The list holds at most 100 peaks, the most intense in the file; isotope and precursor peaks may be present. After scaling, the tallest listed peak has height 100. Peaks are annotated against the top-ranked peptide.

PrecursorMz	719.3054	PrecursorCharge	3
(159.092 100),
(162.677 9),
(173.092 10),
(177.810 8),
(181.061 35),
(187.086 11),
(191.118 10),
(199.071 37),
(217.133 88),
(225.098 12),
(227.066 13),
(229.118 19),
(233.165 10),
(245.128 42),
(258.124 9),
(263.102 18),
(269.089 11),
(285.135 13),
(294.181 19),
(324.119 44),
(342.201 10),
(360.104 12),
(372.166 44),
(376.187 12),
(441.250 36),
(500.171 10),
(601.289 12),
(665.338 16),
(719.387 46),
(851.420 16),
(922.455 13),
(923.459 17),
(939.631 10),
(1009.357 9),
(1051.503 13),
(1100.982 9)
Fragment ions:
- 294.181: y2 +FK
- 441.250: y3 +F
- 665.338: y5 +SH
- 851.420: y6 +W
- 922.455: y7 +A
- 1051.503: y8 +E
- 227.066: b2-H2O
- 324.119: b3-H2O
- 360.104: internal-EDD
- 372.166: internal-SHF
- 159.092: immonium W
Assignment: EDPFAEDDWEAWSHFFK [90%]
Calculated monoisotopic mass: 2154.8959 Da; Precursor error: -0.7 ppm; Explained intensity: 41%; Backbone bonds with an ion: 6 of 16; Neutral mass: 2154.894 Da; Cleavage: one end was not made by the enzyme; Order not shown by the fragments: E1-W9, S13-H14, F16-K17

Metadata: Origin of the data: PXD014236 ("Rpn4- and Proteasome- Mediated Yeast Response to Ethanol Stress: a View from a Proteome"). The sample derives from Saccharomyces cerevisiae. Sample conditions: medium: YPD. The proteins had been digested by trypsin. Instrument = Q Exactive HF.